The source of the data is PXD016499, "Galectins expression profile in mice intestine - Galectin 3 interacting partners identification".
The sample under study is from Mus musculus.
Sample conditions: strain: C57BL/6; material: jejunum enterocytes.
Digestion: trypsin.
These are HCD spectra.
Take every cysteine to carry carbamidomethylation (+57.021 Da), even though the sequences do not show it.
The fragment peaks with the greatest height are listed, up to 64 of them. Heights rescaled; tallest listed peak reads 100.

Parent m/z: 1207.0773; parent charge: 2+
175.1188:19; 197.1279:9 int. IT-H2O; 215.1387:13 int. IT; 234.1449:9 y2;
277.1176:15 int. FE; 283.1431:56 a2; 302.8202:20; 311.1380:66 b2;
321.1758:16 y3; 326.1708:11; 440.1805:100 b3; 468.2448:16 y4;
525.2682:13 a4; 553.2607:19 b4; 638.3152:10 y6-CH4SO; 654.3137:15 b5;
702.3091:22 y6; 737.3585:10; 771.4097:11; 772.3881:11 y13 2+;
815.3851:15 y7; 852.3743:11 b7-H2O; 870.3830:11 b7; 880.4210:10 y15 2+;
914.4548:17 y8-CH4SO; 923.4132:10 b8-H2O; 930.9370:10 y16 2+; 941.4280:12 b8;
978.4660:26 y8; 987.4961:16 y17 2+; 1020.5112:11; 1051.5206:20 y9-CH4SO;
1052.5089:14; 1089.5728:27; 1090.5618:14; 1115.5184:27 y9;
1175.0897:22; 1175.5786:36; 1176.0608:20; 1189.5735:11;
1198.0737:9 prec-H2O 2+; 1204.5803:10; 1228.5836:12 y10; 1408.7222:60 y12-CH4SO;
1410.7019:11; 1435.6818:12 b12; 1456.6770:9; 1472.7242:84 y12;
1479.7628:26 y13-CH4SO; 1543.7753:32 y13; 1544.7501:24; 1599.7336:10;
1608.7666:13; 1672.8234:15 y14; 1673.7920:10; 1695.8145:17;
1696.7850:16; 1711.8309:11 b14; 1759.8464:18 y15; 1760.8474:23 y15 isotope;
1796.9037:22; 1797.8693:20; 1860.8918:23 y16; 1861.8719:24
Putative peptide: YFEITSEAPFLHYLSM[+15.9949]FSSK 99%
PTMs: oxidation on M16; Molecular formula: C114H161N23O33S; Calculated mass: 2412.1348 Da; Mass error: +2.2 ppm; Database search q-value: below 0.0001; Protein's organism: Mus musculus; Precursor neutral mass: 2412.140 Da